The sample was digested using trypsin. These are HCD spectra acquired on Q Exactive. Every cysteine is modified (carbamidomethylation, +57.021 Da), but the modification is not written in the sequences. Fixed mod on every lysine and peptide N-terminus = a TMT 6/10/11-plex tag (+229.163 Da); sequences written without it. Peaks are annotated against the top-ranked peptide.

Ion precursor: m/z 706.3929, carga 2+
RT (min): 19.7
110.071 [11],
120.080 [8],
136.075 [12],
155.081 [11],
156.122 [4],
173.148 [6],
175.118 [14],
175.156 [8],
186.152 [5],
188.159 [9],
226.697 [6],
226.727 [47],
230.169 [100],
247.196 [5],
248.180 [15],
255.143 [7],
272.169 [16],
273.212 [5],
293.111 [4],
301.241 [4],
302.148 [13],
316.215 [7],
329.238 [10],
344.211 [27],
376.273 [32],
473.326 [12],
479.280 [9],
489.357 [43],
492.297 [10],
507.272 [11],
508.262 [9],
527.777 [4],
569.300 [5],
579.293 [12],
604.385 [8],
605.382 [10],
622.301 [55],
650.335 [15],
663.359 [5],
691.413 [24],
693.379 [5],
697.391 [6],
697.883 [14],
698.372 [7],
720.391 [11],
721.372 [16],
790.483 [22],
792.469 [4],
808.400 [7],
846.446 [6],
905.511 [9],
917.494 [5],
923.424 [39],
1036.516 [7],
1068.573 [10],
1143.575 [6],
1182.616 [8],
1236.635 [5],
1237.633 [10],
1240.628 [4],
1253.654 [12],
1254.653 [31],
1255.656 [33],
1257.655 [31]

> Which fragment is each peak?
376.273 is y1 +K, 489.357 is y2 +L, 604.385 is y3 +D, 691.413 is y4 +S, 790.483 is y5 +V, 905.511 is y6 +D, 1068.573 is y7 +Y, 344.211 is b1 +N, 507.272 is b2 +Y, 622.301 is b3 +D, 721.372 is b4 +V, 808.400 is b5 +S, 923.424 is b6 +D, 1036.516 is b7 +L, 316.215 is a1, 479.280 is a2, 693.379 is a4, 697.391 is precursor-H2O^2+, 697.883 is precursor-NH3^2+, 136.075 is immonium Y, 230.169 is tag ion

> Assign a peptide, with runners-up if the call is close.
NYDVSDLK
Estimated probability: 99%